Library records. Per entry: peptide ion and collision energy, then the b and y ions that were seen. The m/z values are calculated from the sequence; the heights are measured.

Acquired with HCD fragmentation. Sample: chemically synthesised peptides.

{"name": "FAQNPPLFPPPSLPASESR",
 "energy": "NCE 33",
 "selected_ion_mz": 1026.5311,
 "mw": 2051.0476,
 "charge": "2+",
 "mz": [175.119,219.113,262.151,347.171,461.214,472.246,520.772,558.267,569.299,642.833,646.315,759.400,768.404,796.428,846.432,915.472,943.484,1040.537,1137.590,1284.658,1397.742,1494.795,1591.848],
 "intensity": [2,2,3,4,4,1,4,3,16,1,10,2,3,45,1,12,5,12,100,12,1,10,6],
 "label": ["y1","b2","y2","b3","b4","y9++","y10++","b5","y11++","y12++","y6","y7","b7","y15++","y8","b8","y9","y10","y11","y12","y13","y14","y15"]}

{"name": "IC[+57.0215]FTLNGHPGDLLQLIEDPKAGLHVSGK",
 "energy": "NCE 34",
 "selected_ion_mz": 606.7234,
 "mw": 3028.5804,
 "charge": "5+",
 "mz": [147.113,204.134,264.150,274.122,291.166,331.866,390.235,421.190,448.769,497.296,527.294,554.809,619.330,663.319,675.872,696.388,697.399,719.861,732.414,768.436,783.890,796.444,799.096,836.790,840.432,852.986,870.473,896.531,993.584,1044.078,1212.547,1237.654,1325.631,1350.738],
 "intensity": [13,10,2,44,26,5,13,5,6,100,9,7,18,14,24,6,12,6,24,24,5,9,4,8,4,4,8,5,25,9,3,5,4,4],
 "label": ["y1","y2","y5++","b2","y3","y10+++","y4","b3","y9++","y10++","y5","y11++","y12++","b12++","y13++","y20+++","y7","b13++","y14++","y8","b14++","y15++","y23+++","y24+++","b15++","y16++","y25+++","y9","y10","y20++","b11","y12","b12","y13"]}

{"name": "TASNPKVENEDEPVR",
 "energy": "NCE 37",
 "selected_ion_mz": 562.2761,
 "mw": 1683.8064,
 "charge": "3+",
 "mz": [173.092,175.119,186.124,260.124,274.187,371.240,374.167,414.217,471.220,500.283,607.804,615.310,656.331,698.383,713.352,744.352,756.868,792.387,827.426,858.395,987.438,1086.506,1185.538,1214.601,1311.654],
 "intensity": [90,37,9,8,6,100,3,1,1,83,21,50,76,4,4,21,11,7,4,31,50,63,1,10,10],
 "label": ["b2","y1","y3++","b3","y2","y3","b4","b8++","b5","y4","y10++","y5","y11++","b7","y12++","y6","y13++","y14++","b8","y7","y8","y9","b11","y10","y11"]}

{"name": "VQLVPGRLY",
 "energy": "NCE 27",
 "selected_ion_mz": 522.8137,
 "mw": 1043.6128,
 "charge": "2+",
 "mz": [182.081,228.134,295.165,303.174,341.218,352.708,375.735,432.277,440.287,451.266,473.279,508.288,537.340,605.341,704.409,750.462,817.493,863.546,945.552],
 "intensity": [2,54,1,4,51,1,1,1,16,1,3,2,1,100,26,1,60,1,1],
 "label": ["y1","b2","y2","y5++","b3","y6++","b7++","b8++","b4","y3","y8++","y4","b5","y5","y6","b7","y7","b8","y8"]}

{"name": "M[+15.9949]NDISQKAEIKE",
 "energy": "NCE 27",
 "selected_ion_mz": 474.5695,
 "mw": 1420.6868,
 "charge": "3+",
 "mz": [148.060,262.086,276.155,295.163,359.211,377.113,389.239,423.240,466.756,490.197,517.235,518.282,523.298,577.229,580.812,589.319,637.824,637.833,705.287,717.414,932.505,1033.462,1146.546],
 "intensity": [42,14,23,4,11,16,21,9,100,7,5,15,43,3,51,39,39,39,4,13,9,5,2],
 "label": ["y1","b2","y2","y5++","y6++","b3","y3","y7++","y8++","b4","b9++","y4","y9++","b5","y10++","y5","b11++","y11++","b6","y6","y8","b9","b10"]}

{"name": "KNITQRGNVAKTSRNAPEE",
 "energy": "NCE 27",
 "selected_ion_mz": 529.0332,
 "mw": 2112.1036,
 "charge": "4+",
 "mz": [148.060,243.145,277.103,374.156,437.921,445.193,452.212,456.754,506.288,510.266,516.259,541.807,556.980,580.659,586.634,605.854,613.010,624.329,656.024,662.344,715.337,802.369,870.485,879.448,903.417,1031.512],
 "intensity": [50,1,3,17,3,2,4,2,7,1,3,15,6,41,5,11,9,14,100,57,1,3,1,2,5,1],
 "label": ["y1","b2","y2","y3","b12+++","y4","y8++","b8++","b9++","y14+++","y9++","b10++","b15+++","b16+++","y16+++","b11++","b17+++","y17+++","b18+++","y18+++","y6","y7","b16++","y16++","y8","y9"]}

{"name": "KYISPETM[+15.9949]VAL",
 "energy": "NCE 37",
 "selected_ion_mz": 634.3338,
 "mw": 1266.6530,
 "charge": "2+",
 "mz": [132.102,203.139,292.166,359.692,405.250,410.216,483.734,492.282,533.268,589.334,718.377,776.386,819.425,966.460,1065.529,1136.566],
 "intensity": [54,58,8,5,40,8,12,43,4,7,38,5,45,100,20,4],
 "label": ["y1","y2","b2","b6++","b3","b7++","b8++","b4","b9++","b5","b6","y7","b7","b8","b9","b10"]}

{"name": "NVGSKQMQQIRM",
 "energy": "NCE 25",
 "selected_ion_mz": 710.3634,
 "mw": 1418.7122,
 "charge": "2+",
 "mz": [214.119,271.140,306.159,358.172,419.243,486.267,531.781,547.302,575.297,603.808,635.838,653.342,675.361,745.366,806.401,1062.555,1149.587,1206.608],
 "intensity": [20,9,24,17,12,10,10,13,14,100,25,26,17,10,30,14,11,43],
 "label": ["b2","b3","y2","b4","y3","b5","y8++","y4","y9++","y10++","b11++","y11++","y5","b7","y6","y8","y9","y10"]}

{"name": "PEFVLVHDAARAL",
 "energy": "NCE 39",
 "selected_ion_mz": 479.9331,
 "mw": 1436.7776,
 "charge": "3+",
 "mz": [132.102,203.139,227.103,359.240,374.171,377.204,426.738,430.277,469.243,473.239,483.280,501.314,532.814,586.324,616.341,685.392,753.400,852.469,965.553,1064.621],
 "intensity": [8,3,54,6,42,85,13,12,1,24,5,100,4,8,99,1,78,42,30,6],
 "label": ["y1","y2","b2","y3","b3","y7++","y8++","y4","b8++","b4","y9++","y5","y10++","b5","y6","b6","y7","y8","y9","y10"]}

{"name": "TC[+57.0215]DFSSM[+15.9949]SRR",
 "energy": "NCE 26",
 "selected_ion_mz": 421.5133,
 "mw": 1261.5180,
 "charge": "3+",
 "mz": [175.119,262.086,326.663,370.179,377.113,443.714,501.227,581.242],
 "intensity": [5,12,4,11,4,33,100,47],
 "label": ["y1","b2","y5++","y6++","b3","y7++","y8++","y9++"]}

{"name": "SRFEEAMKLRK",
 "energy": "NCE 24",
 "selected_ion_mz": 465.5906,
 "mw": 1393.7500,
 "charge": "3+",
 "mz": [147.113,272.700,325.151,338.220,373.739,416.298,438.260,520.251,544.393,576.316,624.830,649.294,675.433,720.331,851.372],
 "intensity": [43,22,8,27,100,65,77,47,66,34,28,100,31,86,52],
 "label": ["y1","y4++","b5++","y5++","y6++","y3","y7++","b4","y4","y9++","b10++","b5","y5","b6","b7"]}

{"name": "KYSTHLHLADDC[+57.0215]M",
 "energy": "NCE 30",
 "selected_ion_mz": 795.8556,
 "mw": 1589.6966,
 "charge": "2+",
 "mz": [150.058,292.166,310.089,379.198,425.116,434.227,480.245,490.769,526.288,540.143,583.801,611.180,617.304,641.315,721.330,724.264,730.388,731.808,861.323,867.447,974.407,980.531,1051.568,1111.466,1166.595,1212.514,1281.622,1299.546,1462.609],
 "intensity": [12,21,100,9,19,23,5,19,21,8,33,19,30,77,53,22,55,10,68,57,19,49,26,15,19,8,24,24,4],
 "label": ["y1","b2","y2","b3","y3","b7++","b4","b8++","b9++","y4","b10++","y5","b5","b11++","b12++","y6","b6","y12++","y7","b7","y8","b8","b9","y9","b10","y10","b11","y11","y12"]}